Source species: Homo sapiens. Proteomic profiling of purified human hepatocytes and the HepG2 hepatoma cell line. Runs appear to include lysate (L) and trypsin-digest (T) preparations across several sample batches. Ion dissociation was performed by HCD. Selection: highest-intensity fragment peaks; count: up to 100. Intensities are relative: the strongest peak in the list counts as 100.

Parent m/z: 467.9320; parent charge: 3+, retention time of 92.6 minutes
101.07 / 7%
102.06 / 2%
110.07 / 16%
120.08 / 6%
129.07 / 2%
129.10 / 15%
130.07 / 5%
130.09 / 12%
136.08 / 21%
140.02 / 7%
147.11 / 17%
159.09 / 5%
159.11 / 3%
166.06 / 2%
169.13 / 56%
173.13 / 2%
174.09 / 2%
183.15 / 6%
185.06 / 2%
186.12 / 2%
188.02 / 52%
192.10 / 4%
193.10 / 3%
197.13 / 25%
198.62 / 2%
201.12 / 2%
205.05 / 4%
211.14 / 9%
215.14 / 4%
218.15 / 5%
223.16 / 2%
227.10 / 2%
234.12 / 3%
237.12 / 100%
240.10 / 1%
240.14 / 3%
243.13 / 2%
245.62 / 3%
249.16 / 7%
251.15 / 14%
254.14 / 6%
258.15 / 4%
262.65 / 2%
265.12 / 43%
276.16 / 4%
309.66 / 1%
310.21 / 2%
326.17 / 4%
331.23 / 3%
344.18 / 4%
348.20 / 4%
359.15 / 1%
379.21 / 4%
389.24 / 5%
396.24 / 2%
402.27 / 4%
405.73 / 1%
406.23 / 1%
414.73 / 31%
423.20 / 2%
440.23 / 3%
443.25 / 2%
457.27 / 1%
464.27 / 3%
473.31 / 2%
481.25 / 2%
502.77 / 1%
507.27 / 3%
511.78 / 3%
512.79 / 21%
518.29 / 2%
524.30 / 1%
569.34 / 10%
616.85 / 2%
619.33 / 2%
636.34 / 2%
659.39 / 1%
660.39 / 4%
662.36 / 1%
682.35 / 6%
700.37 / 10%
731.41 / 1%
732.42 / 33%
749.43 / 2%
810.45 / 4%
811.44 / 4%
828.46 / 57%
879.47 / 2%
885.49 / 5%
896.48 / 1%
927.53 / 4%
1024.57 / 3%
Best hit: TYIPVPARDLEK
How sure: 0.99
Modifications: none
Matched intensity: 62%
Protein match: Elongation factor Tu, mitochondrial (TUFM, P49411)
Position in protein: 248-259
Observed mass: 1400.774 Da
Peak identities: immonium E 102.06, y1-H2O 129.10, y1-NH3 130.09, immonium Y 136.08, y1 147.11, internal PV-CO 169.13, internal IP-CO 183.15, internal PV 197.13, internal IP 211.14, internal LE-CO 215.14, a2 237.12, internal LE 243.13, y2-H2O 258.15, b2 265.12, y2 276.16, internal IPV 310.21, y3 389.24, y7-H2O^2 405.73, y7-H2O^2 iso1 406.23, y7^2 414.73, y8^2 464.27, b9^2 507.27, y9^2 512.79, y10^2 569.34, b11-H2O^2 619.33, internal PARDLE 682.35, y6 731.41, y7-H2O 810.45, y7-NH3 811.44, y7 828.46, y8 927.53, y9 1024.57
Probably co-isolated: LHQQQPLHPEWAALAK, charge 4, m/z 467.51; its peaks: y2 218.15, b2 251.15, y3 331.23, b3 379.21, y4 402.27, y5 473.31, y6 659.39, y8 885.49